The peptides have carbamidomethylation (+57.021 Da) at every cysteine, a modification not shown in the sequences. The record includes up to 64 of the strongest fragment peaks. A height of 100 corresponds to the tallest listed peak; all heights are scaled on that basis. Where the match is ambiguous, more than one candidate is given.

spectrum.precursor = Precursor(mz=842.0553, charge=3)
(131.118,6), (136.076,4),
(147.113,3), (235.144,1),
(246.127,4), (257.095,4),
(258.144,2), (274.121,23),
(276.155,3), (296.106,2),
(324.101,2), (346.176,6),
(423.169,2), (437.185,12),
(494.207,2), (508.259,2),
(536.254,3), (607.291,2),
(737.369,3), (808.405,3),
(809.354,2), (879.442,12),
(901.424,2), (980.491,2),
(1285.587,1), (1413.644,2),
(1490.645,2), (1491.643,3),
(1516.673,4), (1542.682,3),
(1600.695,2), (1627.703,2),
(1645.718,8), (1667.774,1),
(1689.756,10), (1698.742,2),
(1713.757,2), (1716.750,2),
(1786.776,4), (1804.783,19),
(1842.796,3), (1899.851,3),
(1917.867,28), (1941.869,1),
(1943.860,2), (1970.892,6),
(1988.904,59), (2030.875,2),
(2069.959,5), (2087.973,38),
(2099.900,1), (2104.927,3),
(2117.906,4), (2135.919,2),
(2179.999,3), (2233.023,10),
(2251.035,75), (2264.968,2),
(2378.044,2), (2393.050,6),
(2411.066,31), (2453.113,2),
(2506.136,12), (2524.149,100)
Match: LCYVALGFEQEM(diox)ATAASSSSLEK
Posterior probability: 85%
Other possibilities: nothing close
Mods: dioxidation on M12
Formula: C107H170N26O40S2
Calculated monoisotopic mass: 2523.1509 Da
Mass error: -2.7 ppm
Explained intensity: 86%
Source protein: Actin, cytoplasmic 1 (Actb, Q3TIJ9)
Precursor neutral mass: 2523.144 Da
Order not shown by the fragments: G7-F8, E9-A13
Labelled peaks:
prec 2524.149
y(21) 2251.035
y(19) 1988.904
y(20) 2087.973
y(22) 2411.066
y(18) 1917.867
b(2) 274.121
y(17) 1804.783
b(3) 437.185
y(9) 879.442
y(21)-H2O 2233.023
b(14) 1645.718
y(19)-H2O 1970.892
y(22)-H2O 2393.050
y(20)-H2O 2069.959
y(17)-H2O 1786.776
a(2) 246.127
b(20)-H2O 2117.906
Y immonium 136.076
y(8) 808.405
b(4) 536.254
y(2) 276.155
y(7) 737.369
y(1) 147.113
y(18)-H2O 1899.851
b(5) 607.291
int. CYV 423.169
y(2)-H2O 258.144
b(14)-H2O 1627.703
y(15) 1600.695
b(20) 2135.919
b(15)-H2O 1698.742
a(4) 508.259
b(22) 2378.044
int. CY 324.101
b(18)-H2O 1943.860
int. CYVA 494.207
y(10) 980.491
b(15) 1716.750
int. CY-CO 296.106
b(19)-H2O 2030.875

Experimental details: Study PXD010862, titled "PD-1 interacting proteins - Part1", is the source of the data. The material is from Mus musculus. The sample: material: CD4+ effector T cells; extract: Strep-Tactin affinity purification of PD-1 complexes. Enzyme used for proteolysis: trypsin. The spectra were recorded on Orbitrap Fusion Lumos. These are deconvoluted peaks, so an ion of higher charge, the precursor included, can appear at its 1+ m/z.